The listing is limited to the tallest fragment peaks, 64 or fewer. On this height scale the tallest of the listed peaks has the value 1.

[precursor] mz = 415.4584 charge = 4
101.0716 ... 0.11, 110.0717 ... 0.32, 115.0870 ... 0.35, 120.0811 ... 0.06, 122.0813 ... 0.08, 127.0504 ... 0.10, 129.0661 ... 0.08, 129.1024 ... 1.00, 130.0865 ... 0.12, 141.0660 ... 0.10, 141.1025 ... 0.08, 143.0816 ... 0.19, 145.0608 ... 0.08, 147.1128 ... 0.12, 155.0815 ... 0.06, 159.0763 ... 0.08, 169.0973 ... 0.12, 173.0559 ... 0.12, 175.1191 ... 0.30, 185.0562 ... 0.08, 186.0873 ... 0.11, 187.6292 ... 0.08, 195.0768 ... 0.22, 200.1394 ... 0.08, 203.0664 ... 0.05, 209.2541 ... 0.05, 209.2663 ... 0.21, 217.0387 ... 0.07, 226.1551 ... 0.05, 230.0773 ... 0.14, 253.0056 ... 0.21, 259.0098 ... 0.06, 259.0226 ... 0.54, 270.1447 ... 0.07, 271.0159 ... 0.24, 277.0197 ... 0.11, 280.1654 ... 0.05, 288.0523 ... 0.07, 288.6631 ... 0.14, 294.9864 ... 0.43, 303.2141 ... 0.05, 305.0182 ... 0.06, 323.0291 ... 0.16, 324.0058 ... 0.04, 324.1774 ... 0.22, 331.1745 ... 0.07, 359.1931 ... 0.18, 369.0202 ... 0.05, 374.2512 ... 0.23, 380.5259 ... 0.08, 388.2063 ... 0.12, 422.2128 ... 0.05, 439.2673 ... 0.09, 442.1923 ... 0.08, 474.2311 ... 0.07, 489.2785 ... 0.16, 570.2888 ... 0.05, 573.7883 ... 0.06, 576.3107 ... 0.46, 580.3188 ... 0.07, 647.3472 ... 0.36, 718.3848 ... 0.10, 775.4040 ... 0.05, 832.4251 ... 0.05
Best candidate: AAKPATGDDGGAASDAKR, probability 0.99
PTMs: none; Precursor mass error: +1.5 ppm; Observed mass: 1657.804 Da; Stretches of unproven order: K3-A5, T6-D8
Labelled peaks:
115.0870 a2
143.0816 b2
175.1191 y1
186.0873 internal GGA
187.6292 y3^2
230.0773 internal DGG
270.1447 internal PAT
303.2141 y2
324.1774 y6^2
374.2512 y3
388.2063 y8^2
439.2673 b5
442.1923 internal PATGD
474.2311 y10^2
489.2785 y4
576.3107 y5
647.3472 y6
718.3848 y7
775.4040 y8
832.4251 y9

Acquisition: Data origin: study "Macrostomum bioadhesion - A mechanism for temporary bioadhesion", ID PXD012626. Source organism: Macrostomum lignano. Protease: trypsin. Fragmentation: HCD; instrument: Q Exactive.